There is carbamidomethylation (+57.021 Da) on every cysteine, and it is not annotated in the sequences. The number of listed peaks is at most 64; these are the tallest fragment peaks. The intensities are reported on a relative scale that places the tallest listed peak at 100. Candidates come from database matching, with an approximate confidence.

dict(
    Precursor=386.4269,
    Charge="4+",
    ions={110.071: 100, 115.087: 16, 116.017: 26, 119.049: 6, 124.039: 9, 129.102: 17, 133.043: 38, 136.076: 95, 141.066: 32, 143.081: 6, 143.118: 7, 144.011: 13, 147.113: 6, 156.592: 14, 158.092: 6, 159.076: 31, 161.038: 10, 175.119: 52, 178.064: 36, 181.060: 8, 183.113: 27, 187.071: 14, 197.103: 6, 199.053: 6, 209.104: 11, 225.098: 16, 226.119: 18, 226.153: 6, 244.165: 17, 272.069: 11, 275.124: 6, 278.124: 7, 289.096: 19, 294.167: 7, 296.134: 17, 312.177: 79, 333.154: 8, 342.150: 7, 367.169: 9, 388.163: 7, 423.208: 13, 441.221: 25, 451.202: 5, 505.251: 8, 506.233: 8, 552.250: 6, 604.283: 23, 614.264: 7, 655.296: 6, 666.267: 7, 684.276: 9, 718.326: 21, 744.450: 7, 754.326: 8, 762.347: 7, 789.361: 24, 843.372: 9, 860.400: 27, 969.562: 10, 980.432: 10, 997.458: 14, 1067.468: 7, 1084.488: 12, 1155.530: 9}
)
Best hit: CQVASHAANYEHR (confidence 0.99)
Theoretical neutral mass: 1541.6794 Da
Error: -0.6 ppm
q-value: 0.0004
Source protein: Replication factor C subunit 3 (LOC118276101, A0A2H1VET7)
Taxon: Spodoptera frugiperda
Matched peaks: {"110.07": "imm. H", "115.09": "internal-AA-CO", "133.04": "a1", "136.08": "imm. Y", "141.07": "internal-AS-H2O", "143.08": "internal-AA", "156.59": "y2++", "158.09": "y1-NH3", "159.08": "internal-AS", "175.12": "y1", "197.10": "internal-SH-CO", "209.10": "internal-HA", "225.10": "internal-SH", "272.07": "b2-NH3", "278.12": "internal-ASH-H2O", "289.10": "b2", "294.17": "y2-H2O", "296.13": "internal-ASH", "312.18": "y2", "333.15": "y8+++", "342.15": "b6++", "367.17": "internal-ASHA", "388.16": "b3", "423.21": "y3-H2O", "441.22": "y3", "604.28": "y4", "666.27": "b6-NH3", "718.33": "y5", "754.33": "b7", "789.36": "y6", "843.37": "y7-NH3", "860.40": "y7", "980.43": "y8-NH3", "997.46": "y8", "1067.47": "y9-NH3", "1084.49": "y9", "1155.53": "y10"}

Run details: The study covers Spodoptera frugiperda and Trichoplusia ni. Sample details: strain: Sf21; material: cells; extract: tryptic peptides, high pH reversed-phase prefractionated; method: MaxQuant Andromeda peak list, HCD FTMS. Cleavage enzyme: trypsin. Fragment m/z values are singly charged equivalents where a charge could be assigned, and as recorded otherwise.